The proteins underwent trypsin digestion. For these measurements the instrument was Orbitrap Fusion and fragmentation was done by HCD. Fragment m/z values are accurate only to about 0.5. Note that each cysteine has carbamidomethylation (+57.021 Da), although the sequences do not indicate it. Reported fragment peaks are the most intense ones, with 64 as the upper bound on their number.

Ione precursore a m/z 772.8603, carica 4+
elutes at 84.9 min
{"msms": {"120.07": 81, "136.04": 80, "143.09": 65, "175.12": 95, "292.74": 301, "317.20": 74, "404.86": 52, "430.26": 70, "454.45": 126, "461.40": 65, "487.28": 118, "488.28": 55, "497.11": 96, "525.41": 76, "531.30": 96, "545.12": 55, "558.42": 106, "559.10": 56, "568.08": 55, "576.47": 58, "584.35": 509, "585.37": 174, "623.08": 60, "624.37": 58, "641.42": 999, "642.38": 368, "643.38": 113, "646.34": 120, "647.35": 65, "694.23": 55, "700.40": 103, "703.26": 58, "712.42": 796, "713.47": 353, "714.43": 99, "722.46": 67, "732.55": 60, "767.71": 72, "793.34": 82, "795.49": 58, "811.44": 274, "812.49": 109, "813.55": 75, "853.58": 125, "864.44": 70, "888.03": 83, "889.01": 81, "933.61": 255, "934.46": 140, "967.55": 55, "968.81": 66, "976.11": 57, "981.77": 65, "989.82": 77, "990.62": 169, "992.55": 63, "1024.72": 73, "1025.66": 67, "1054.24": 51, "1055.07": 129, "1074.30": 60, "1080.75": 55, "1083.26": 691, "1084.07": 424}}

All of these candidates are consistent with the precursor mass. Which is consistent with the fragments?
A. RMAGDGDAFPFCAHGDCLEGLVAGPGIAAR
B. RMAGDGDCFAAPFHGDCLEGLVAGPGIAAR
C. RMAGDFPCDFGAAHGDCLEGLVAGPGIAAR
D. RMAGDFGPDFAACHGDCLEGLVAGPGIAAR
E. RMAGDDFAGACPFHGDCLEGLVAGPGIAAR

E
Matched b and y ions per candidate: 25 for A, 25 for B, 23 for C, 24 for D and 30 for E.

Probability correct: 0.99
Peak assignments: [(175.12, "y1 +R"), (317.20, "y3 +AA"), (430.26, "y4 +I"), (487.28, "y5 +G"), (584.35, "y6 +P"), (292.74, "y6^2"), (641.42, "y7 +G"), (712.42, "y8 +A"), (811.44, "y9 +V"), (531.30, "b5"), (646.34, "b6 +D"), (793.34, "b7 +F"), (864.44, "b8 +A"), (461.40, "b9^2 +G"), (992.55, "b10 +A"), (497.11, "b10^2"), (933.61, "b17^2"), (989.82, "b18^2 +L"), (1083.26, "b20^2 +EG"), (624.37, "y7-17"), (853.58, "b16^2 or y25^3"), (120.07, "immonium F"), (585.37, "y6 iso1"), (642.38, "y7 iso1"), (647.35, "b6 iso1"), (713.47, "y8 iso1"), (812.49, "y9 iso1")]